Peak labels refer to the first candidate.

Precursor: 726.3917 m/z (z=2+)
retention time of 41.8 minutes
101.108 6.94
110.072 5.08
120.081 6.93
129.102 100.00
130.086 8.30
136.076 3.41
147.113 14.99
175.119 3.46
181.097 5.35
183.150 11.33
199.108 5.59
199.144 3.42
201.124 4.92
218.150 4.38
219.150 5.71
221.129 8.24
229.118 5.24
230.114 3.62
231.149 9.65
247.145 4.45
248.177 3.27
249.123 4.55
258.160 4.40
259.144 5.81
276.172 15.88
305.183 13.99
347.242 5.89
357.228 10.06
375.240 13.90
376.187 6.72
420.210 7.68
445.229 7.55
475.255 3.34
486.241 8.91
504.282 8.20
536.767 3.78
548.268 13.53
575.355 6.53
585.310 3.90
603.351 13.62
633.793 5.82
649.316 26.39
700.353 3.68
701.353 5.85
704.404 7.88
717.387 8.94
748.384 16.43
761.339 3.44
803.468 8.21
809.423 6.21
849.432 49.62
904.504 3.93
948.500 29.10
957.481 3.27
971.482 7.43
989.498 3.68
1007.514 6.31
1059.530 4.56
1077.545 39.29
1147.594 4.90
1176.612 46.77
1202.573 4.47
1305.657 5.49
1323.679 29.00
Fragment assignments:
147.113  y1
218.150  y2
305.183  y3
420.210  y4
548.268  y6
649.316  y7
748.384  y8
849.432  y9
948.500  y10
1077.545  y11
1176.612  y12
1323.679  y13
276.172  b2
375.240  b3
504.282  b4
603.351  b5
704.404  b6
803.468  b7
1147.594  b11
129.102  y1-H2O
130.086  y1-NH3
201.124  y2-NH3
1059.530  y11-H2O
258.160  b2-H2O
259.144  b2-NH3
357.228  b3-H2O
101.108  a1
248.177  a2
347.242  a3
575.355  a5
717.387  parent-H2O²⁺
219.150  int. FV-CO
229.118  int. VE
230.114  int. TGA
247.145  int. FV
376.187  int. FVE
475.255  int. FVEV
120.081  immonium F
Shortlist:
1) KFVEVTVTGADSAK (prob. 99%)
Modified residues: none | Chemical formula: C64H106N16O22 | Calculated monoisotopic mass: 1450.7668 Da | Matched intensity: 80% | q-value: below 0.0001 | Residues whose order the peaks leave open: G9-A10

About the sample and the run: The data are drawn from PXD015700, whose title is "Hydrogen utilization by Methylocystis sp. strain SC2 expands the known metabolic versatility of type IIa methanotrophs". Species sampled: Methylocystis hydrogenophila. The sample: strain: SC2; material: cells. Peptides were generated by digestion with trypsin. Spectrometer: Q Exactive.